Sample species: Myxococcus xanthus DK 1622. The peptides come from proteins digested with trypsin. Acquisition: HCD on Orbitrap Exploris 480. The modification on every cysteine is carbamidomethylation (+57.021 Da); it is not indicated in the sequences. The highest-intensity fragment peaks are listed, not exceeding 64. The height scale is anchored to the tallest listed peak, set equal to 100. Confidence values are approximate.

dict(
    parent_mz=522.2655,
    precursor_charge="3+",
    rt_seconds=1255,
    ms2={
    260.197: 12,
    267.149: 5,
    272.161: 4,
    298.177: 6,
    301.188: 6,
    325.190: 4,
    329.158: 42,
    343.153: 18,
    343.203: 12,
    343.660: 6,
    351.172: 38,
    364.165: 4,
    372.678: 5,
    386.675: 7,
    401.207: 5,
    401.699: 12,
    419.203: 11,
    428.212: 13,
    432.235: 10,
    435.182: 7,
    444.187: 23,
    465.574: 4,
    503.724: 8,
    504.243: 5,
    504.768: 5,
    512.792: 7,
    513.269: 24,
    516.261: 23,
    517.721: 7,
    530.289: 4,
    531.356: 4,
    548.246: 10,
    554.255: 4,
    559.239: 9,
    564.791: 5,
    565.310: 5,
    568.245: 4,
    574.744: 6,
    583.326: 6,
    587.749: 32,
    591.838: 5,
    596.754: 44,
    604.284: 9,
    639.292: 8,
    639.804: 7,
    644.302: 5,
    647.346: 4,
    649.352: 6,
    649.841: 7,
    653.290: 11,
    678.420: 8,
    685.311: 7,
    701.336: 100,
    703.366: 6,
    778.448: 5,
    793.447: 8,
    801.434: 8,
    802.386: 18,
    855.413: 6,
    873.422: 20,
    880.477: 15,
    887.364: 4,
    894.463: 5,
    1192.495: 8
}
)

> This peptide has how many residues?
Residues: 13.

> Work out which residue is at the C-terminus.
It is lysine (K).

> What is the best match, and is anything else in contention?
1. FRDEHSDFTGLLK 99%

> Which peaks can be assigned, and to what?
y2 260.197
y5 531.356
y6 678.420
y7 793.447
y8 880.477
b3 419.203
b4 548.246
b5 685.311
b5++ 343.153
b6++ 386.675
b7 887.364
b7++ 444.187
b8++ 517.721
b9++ 568.245
b10 1192.495
b10++ 596.754
b11++ 653.290
y8-NH3++ 432.235
y10-H2O++ 564.791
b7-H2O++ 435.182
b9-H2O++ 559.239
b10-H2O++ 587.749
b11-H2O++ 644.302
b12-NH3++ 701.336
precursor-H2O+++ 516.261
internal TGL 272.161

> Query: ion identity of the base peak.
That peak, m/z 701.336, is b12-NH3++: the first 12 residues (FRDEHSDFTGLL), charge 2+ after loss of ammonia.

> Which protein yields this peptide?
ATP-dependent helicase HrpA (hrpA, Q1D7J3), residues 491 to 503.

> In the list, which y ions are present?
y2, y5, y6, y7 and y8.